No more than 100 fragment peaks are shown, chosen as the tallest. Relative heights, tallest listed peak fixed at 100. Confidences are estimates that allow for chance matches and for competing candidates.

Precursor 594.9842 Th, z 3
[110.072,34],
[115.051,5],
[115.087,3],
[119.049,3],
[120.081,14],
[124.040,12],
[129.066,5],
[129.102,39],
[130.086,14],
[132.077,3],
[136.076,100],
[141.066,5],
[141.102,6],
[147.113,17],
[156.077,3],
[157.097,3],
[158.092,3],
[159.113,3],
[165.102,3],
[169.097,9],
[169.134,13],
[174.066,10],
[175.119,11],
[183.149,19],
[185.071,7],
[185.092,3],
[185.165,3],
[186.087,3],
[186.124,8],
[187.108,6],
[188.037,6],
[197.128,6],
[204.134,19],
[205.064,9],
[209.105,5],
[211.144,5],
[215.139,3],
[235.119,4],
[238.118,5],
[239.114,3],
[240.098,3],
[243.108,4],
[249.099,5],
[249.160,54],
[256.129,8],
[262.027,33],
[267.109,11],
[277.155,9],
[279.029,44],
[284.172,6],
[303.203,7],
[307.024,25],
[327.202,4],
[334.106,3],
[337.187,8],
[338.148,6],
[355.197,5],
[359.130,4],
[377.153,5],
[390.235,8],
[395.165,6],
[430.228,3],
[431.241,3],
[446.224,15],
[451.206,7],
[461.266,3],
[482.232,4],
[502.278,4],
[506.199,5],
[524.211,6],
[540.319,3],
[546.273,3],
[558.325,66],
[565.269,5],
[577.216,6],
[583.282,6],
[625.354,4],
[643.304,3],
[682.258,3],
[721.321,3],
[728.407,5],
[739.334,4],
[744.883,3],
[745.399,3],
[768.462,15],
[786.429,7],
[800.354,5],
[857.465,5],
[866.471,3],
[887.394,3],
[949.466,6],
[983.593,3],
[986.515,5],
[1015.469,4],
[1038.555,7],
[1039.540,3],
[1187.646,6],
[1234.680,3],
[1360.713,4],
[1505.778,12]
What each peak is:
147.113 y1 +K
204.134 y2 +G
303.203 y3 +V
390.235 y4 +S
558.325 y6 +PA
768.462 y8 +PI
983.593 y10 +SK
625.354 y12^2 +HE
277.155 b2 +YI
800.354 b6
887.394 b7 +S
129.102 y1-H2O
130.086 y1-NH3
186.124 y2-H2O
187.108 y2-NH3
540.319 y6-H2O
327.202 y7-H2O^2
1360.713 y13-NH3
249.160 a2
141.102 internal PA-CO
157.097 internal VG
169.097 internal PA
183.149 internal PI-CO
211.144 internal PI
238.118 internal PAS-H2O
239.114 internal HE-CO
249.099 internal HE-H2O
256.129 internal PAS
267.109 internal HE
355.197 internal PASV
395.165 internal EQH
524.211 internal EQHE
110.072 Imm-H
136.076 Imm-Y
Peptide: YIEQHESKPIPASVGK
Estimated confidence: 0.99
Also possible: none found
Mods: none
Chemical formula: C80H127N21O25
Monoisotopic mass: 1781.9312 Da
Error: -0.2 ppm
Share of listed intensity explained: 54%
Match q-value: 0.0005

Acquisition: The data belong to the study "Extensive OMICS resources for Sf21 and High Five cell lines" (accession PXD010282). The study's record names Spodoptera frugiperda and Trichoplusia ni. Sample details: strain: Sf21; material: cells; extract: tryptic peptides, high pH reversed-phase prefractionated; method: MaxQuant Andromeda peak list, HCD FTMS. The digest was prepared with trypsin. Peaks come from MaxQuant's processed lists, in which most multiply charged fragments are given as 1+.